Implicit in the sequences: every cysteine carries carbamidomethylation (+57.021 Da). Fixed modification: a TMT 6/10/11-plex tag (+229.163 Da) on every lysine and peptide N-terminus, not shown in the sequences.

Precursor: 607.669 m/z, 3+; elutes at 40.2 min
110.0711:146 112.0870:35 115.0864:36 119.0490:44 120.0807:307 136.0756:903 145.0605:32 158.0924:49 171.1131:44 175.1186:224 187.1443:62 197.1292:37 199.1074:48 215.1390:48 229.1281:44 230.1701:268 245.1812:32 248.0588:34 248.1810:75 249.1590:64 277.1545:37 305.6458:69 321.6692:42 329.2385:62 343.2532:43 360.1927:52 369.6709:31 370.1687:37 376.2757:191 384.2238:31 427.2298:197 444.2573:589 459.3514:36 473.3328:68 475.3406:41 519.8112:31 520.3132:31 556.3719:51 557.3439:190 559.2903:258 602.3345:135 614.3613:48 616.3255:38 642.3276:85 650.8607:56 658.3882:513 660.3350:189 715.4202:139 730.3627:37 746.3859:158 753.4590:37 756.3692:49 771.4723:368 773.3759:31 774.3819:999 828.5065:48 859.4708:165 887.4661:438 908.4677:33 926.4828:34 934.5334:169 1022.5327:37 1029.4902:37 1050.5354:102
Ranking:
#1 VDDTNLYLTIPTAR | firm
PTMs: only the fixed ones | Calculated mass: 1819.9883 Da | Matched intensity: 69% | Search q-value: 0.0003 | Protein's organism: Homo sapiens | Precursor neutral mass: 1819.985 Da | Termini: one end was not made by the enzyme
Assigned peaks: 175.12 is y1, 557.34 is y5, 658.39 is y6, 771.47 is y7, 934.53 is y8, 329.24 is b1, 559.29 is b3, 660.34 is b4, 774.38 is b5, 887.47 is b6, 1050.54 is b7, 158.09 is y1-NH3, 229.13 is y2-NH3, 427.23 is y4-NH3, 753.46 is y7-H2O, 642.33 is b4-H2O, 756.37 is b5-H2O, 746.39 is a5, 859.47 is a6, 1022.53 is a7, 171.11 is int. PT-CO, 187.14 is int. LT-CO, 197.13 is int. LT-H2O, 199.11 is int. PT, 215.14 is int. LT, 249.16 is int. LY-CO, 277.15 is int. LY, 112.09 is immonium R-NH3, 136.08 is immonium Y, 230.17 is intact tag

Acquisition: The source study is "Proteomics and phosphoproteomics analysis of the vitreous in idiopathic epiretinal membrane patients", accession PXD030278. The sample originates from Homo sapiens. Cleavage enzyme: trypsin. Instrument: Orbitrap Exploris 480 (fragmentation by HCD).